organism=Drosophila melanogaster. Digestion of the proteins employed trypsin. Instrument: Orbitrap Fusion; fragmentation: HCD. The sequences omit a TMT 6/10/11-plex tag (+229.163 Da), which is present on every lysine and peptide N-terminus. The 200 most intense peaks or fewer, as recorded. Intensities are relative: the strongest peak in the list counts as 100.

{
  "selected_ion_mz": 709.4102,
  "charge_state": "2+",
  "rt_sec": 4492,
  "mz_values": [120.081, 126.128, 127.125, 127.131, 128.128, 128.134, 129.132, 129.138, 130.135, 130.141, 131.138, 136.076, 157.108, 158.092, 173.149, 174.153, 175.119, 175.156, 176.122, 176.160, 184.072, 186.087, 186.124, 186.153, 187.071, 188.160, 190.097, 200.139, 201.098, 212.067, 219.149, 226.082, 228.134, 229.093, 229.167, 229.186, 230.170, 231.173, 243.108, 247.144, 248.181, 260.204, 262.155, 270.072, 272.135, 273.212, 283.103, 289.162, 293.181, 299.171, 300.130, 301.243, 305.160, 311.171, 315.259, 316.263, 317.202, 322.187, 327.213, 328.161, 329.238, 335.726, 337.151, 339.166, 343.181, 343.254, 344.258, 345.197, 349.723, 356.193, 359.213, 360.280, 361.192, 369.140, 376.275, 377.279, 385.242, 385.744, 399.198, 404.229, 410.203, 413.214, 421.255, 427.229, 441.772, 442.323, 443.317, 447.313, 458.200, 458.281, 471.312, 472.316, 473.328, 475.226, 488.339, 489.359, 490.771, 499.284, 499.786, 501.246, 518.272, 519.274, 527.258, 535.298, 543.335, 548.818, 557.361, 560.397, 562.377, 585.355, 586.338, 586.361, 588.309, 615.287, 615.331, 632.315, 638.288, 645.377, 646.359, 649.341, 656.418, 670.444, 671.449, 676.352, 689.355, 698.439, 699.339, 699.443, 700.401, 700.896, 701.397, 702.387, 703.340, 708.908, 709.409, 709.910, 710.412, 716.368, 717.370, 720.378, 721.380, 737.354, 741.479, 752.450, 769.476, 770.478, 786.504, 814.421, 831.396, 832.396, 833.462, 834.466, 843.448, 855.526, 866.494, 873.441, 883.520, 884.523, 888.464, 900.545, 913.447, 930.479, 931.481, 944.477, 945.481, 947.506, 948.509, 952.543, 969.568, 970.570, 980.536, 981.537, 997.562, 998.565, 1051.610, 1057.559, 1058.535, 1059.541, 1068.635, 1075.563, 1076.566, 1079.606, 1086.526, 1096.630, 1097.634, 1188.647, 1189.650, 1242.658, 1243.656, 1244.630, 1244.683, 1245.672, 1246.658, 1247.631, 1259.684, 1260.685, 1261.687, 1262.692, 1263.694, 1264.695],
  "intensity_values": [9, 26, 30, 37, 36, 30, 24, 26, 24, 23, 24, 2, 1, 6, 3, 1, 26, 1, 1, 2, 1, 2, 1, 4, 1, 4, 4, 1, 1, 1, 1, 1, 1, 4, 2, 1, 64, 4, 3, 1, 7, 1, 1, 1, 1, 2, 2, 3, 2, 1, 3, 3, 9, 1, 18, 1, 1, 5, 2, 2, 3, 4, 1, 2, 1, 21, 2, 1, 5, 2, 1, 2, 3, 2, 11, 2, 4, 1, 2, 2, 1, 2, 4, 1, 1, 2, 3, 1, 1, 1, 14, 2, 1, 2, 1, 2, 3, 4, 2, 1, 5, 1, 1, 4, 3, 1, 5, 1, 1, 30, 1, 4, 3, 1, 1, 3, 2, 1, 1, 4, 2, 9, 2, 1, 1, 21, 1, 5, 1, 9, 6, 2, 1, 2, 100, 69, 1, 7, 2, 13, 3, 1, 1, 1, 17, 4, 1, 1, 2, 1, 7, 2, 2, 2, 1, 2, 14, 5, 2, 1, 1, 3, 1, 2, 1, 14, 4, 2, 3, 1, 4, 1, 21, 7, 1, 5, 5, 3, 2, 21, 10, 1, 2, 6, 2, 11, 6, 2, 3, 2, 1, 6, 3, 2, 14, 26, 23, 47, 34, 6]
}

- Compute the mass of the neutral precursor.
  A neutral mass of 1416.806 Da follows from (m/z − 1.00728) × 2.

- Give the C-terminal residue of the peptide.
  R = arginine.

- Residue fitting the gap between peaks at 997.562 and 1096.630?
  The gap is 99.068, which matches valine (V), residue mass 99.068.

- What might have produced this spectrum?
  LQNIANNVFR
Estimated confidence: 99%
Also possible: none in contention

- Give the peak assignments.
  F immonium	120.08
reporter ion	126.13
reporter ion	127.13
reporter ion	127.13
reporter ion	128.13
reporter ion	128.13
reporter ion	129.13
reporter ion	129.14
reporter ion	130.14
reporter ion	130.14
reporter ion	131.14
y1-H2O	157.11
y1-NH3	158.09
y1	175.12
y1 isotope	176.12
internal AN	186.09
internal NI-CO	200.14
internal NN-CO	201.10
internal VF-CO	219.15
internal NI	228.13
internal NN	229.09
tag ion	230.17
tag ion isotope	231.17
internal QN	243.11
internal VF	247.14
internal NIA	299.17
internal ANN	300.13
y2-NH3	305.16
a1	315.26
a1 isotope	316.26
y2	322.19
internal NNV	328.16
b1	343.25
b1 isotope	344.26
internal QNI	356.19
internal ANNV	399.20
y3-NH3	404.23
internal NIAN	413.21
y3	421.26
internal QNIA	427.23
a2	443.32
b2	471.31
b2 isotope	472.32
internal NNVF	475.23
y4-NH3	518.27
y4-NH3 isotope	519.27
y4	535.30
a3	557.36
b3	585.36
b3 isotope	586.36
y5-NH3	632.32
y5	649.34
a4	670.44
a4 isotope	671.45
b4	698.44
b4 isotope	699.44
parent-H2O++	700.40
parent-NH3++	700.90
parent-NH3++ isotope	701.40
parent++	709.41
parent++ isotope	709.91
parent++ 2nd isotope	710.41
y6	720.38
y6 isotope	721.38
a5	741.48
b5-NH3	752.45
b5	769.48
b5 isotope	770.48
y7	833.46
y7 isotope	834.47
a6	855.53
b6-NH3	866.49
b6	883.52
b6 isotope	884.52
y8-NH3	930.48
y8-NH3 isotope	931.48
y8	947.51
y8 isotope	948.51
a7	969.57
a7 isotope	970.57
b7-NH3	980.54
b7-NH3 isotope	981.54
b7	997.56
b7 isotope	998.57
y9-NH3	1058.54
y9-NH3 isotope	1059.54
a8	1068.64
y9	1075.56
y9 isotope	1076.57
b8-NH3	1079.61
b8	1096.63
b8 isotope	1097.63

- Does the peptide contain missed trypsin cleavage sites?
  No site was missed.

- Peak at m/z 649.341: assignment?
  The peak at m/z 649.341 is assigned to y5, which represents the last 5 residues (NNVFR), charge 1+.

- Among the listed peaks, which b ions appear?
  b1, b2, b3, b4, b5, b6, b7 and b8.